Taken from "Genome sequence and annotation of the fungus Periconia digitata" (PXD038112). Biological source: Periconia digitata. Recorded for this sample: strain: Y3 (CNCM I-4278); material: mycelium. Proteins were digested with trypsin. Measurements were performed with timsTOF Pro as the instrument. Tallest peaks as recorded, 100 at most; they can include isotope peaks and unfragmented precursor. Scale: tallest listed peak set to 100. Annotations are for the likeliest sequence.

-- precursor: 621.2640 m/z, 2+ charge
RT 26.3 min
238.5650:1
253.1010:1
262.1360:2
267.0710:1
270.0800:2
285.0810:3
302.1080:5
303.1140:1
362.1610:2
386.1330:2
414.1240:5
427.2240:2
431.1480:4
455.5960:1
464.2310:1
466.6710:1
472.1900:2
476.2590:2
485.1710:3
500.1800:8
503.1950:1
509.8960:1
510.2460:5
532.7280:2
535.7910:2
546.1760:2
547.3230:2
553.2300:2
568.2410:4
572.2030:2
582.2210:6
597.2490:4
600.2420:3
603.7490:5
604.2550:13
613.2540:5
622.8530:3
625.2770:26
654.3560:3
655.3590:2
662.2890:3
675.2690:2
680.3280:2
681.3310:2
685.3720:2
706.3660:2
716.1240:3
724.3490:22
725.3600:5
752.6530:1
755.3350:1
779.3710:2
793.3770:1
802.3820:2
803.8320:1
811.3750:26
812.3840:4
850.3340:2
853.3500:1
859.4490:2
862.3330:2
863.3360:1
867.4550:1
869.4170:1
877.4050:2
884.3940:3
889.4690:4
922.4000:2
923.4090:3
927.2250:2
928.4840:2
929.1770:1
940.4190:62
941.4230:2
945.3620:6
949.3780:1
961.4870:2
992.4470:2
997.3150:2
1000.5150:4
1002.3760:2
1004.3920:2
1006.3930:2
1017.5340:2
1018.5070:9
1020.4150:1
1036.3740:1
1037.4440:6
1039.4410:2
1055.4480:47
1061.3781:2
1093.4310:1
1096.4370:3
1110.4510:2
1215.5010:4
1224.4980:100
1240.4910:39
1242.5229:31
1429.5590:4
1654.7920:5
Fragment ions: [(262.1360, "y2 +DK"), (510.2460, "y4 +FT"), (625.2770, "y5 +D"), (724.3490, "y6 +V"), (811.3750, "y7 +S"), (940.4190, "y8 +E"), (1055.4480, "y9 +D"), (302.1080, "b2 +WD"), (431.1480, "b3 +E"), (793.3770, "y7-H2O"), (922.4000, "y8-H2O"), (923.4090, "y8-NH3"), (1037.4440, "y9-H2O"), (500.1800, "b4-H2O"), (303.1140, "b2+i"), (812.3840, "y7+i"), (941.4230, "y8+i")]
Rank 1: WDESVDFTDK, 99%
Calculated monoisotopic mass: 1240.5248 Da | Precursor mass error: -9.1 ppm | Bond coverage: 7 of 9 | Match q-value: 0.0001 | Protein match: Flavin-containing monooxygenase (PDIGIT_LOCUS897, A0A9W4U2Z8) | Residues: 207-216 | Species: Periconia digitata | Neutral mass: 1240.513 Da | Residues whose order the peaks leave open: F7-T8, D9-K10